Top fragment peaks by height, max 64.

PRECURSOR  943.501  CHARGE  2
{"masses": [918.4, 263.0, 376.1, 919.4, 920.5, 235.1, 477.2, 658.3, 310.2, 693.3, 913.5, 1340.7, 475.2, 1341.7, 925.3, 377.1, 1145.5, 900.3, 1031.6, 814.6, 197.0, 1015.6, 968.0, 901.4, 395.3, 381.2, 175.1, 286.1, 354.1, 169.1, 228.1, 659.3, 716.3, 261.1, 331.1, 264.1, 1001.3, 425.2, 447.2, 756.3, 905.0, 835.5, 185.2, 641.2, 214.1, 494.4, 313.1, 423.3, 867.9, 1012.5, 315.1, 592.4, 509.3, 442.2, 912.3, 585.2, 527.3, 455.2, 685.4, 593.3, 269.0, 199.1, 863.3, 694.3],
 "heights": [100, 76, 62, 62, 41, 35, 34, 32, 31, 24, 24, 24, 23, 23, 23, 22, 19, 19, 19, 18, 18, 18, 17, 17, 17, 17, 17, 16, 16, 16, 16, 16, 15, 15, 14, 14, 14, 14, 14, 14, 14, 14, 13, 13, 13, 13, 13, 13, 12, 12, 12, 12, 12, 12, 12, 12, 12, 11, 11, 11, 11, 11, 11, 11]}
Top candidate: DFLVAPVLLPQSETN(+0.98)GGK
Posterior probability: 0.75
Next best: none
Ions assigned:
  235.1 a2
  261.1 y3
  263.0 b2
  376.1 y4 or b3
  447.2 a4
  475.2 b4
  477.2 y5
  693.3 y7
  694.3 y7 13C
  900.3 y9-H2O
  918.4 y9
  919.4 y9 13C
  1031.6 y10
  1340.7 y13
  1341.7 y13 13C

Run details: This sample is of Trichodesmium erythraeum IMS101 origin. Sample details: strain: IMS101. The protease here was trypsin. These spectra were measured on Orbitrap Fusion. MS2 resolution: low (0.5 m/z tolerance).